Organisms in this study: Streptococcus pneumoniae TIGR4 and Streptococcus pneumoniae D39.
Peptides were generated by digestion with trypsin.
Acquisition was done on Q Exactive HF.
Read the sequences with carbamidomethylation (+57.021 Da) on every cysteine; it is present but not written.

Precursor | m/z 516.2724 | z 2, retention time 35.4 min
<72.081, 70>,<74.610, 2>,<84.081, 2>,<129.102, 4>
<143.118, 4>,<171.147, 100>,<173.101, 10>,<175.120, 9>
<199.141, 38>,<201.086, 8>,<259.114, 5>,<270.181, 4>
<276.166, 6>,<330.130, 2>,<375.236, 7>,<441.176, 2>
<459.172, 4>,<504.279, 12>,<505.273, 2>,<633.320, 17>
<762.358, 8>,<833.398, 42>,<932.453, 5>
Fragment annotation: {"imm(V)": 72.081, "a2": 171.147, "y1": 175.120, "b2": 199.141, "internal AE": 201.086, "b3": 270.181, "y2": 276.166, "internal AEE": 330.130, "y3": 375.236, "internal AEEE": 459.172, "y4": 504.279, "y5": 633.320, "y6": 762.358, "y7": 833.398, "y8": 932.453}
Candidates:
- VVAEEEVTR (99%)
Modified residues: none
Chemical formula: C43H74N12O17
Precursor mass error: +0.7 ppm
Backbone bonds with an ion: 8 of 8
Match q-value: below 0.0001
Protein match: Proline--tRNA ligase (proS, Q04MI4)
Protein positions: 284-292
Measured neutral mass: 1030.530 Da
Residues whose order the peaks leave open: none